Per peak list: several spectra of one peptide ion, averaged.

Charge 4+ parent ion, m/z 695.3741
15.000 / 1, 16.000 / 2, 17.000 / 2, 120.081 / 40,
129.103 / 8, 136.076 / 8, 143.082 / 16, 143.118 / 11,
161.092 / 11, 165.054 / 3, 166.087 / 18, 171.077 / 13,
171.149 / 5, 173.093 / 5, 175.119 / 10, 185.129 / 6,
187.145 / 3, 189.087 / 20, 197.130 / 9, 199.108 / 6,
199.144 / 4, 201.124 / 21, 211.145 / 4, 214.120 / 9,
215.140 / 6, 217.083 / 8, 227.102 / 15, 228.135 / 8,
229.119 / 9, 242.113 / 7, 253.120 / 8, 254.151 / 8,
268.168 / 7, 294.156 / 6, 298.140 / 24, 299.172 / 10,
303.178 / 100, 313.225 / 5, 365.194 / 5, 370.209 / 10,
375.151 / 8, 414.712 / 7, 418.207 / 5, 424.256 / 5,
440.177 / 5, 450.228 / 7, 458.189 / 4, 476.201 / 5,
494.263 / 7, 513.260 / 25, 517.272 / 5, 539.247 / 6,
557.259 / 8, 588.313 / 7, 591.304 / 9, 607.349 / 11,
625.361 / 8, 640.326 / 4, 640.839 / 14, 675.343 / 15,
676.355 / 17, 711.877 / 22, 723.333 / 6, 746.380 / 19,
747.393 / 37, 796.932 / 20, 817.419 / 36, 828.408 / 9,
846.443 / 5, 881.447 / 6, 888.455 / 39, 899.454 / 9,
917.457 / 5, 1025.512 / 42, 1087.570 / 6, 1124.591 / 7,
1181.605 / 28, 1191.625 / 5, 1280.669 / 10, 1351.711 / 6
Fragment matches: y1 175.119, y2 303.178, y3 418.207, y4 517.272, y5 588.313, y6 675.343, y7 746.380, y8 817.419, y9 888.455, y10 1025.512, y10²⁺ 513.260, y11 1124.591, y12 1181.605, y12²⁺ 591.304, y13 1280.669, y13²⁺ 640.839, y14 1351.711, y14²⁺ 676.355, y15²⁺ 711.877, y16²⁺ 747.393, y17²⁺ 796.932, b2 189.087, b4 375.151, b5 476.201, b10 917.457, b12 1087.570, b2-H2O 171.077, b3-H2O 242.113, b5-H2O 458.189, b6-H2O 557.259, b9-H2O 828.408, b10-H2O 899.454, a2 161.092, int AA 143.082, int VV-CO 171.149, int TA 173.093, int AL 185.129, int LT-CO 187.145, int LT-H2O 197.130, int VV 199.144, int TV 201.124, int AAA 214.120, int LT 215.140, int DT 217.083, int AVG 228.135, int GVH 294.156, int AAVG 299.172, int GVHA 365.194
Best candidate: STADTVGLTALGVVAAAVGVHAAASAVDQR - secure
Modifications: none
Chemical formula: C118H200N36O41
Theoretical neutral mass: 2777.4672 Da
Bonds covered: 22 of 29

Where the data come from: Source organism: Escherichia coli. Fragmentation: HCD.